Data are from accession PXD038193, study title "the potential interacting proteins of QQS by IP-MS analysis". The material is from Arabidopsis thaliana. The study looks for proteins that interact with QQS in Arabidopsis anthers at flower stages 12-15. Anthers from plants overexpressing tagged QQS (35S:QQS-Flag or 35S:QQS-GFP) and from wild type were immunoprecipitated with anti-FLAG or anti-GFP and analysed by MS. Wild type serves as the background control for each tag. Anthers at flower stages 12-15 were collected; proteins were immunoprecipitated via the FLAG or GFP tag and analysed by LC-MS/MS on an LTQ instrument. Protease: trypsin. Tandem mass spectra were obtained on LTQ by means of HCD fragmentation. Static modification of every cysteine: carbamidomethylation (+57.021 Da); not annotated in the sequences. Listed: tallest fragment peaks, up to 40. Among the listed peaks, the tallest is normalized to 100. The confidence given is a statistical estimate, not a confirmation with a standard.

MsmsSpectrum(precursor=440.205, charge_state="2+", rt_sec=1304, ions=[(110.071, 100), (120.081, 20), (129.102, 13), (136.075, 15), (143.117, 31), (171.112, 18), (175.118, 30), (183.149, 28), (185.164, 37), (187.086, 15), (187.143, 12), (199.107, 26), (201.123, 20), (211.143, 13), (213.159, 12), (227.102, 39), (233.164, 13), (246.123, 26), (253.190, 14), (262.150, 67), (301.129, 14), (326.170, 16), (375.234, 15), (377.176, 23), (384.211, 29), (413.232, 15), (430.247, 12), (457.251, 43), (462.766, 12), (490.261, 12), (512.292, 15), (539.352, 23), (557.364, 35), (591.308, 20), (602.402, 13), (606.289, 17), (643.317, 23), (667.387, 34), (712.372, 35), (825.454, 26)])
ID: SWADLCK
Confidence: 0.60
Lower-ranked matches: EMQDSLR with an M+1 precursor, probability 0.10; something unlisted, probability 0.30
Fragment annotation (top candidate): y1-H2O 129.102; a2 246.123; y5 606.289
Probable co-eluting peptide: VAPEVIAEHTVR (3+, m/z 440.91): b2 171.112; y1 175.118; y3 375.234; y4 512.292; y6 712.372; y7 825.454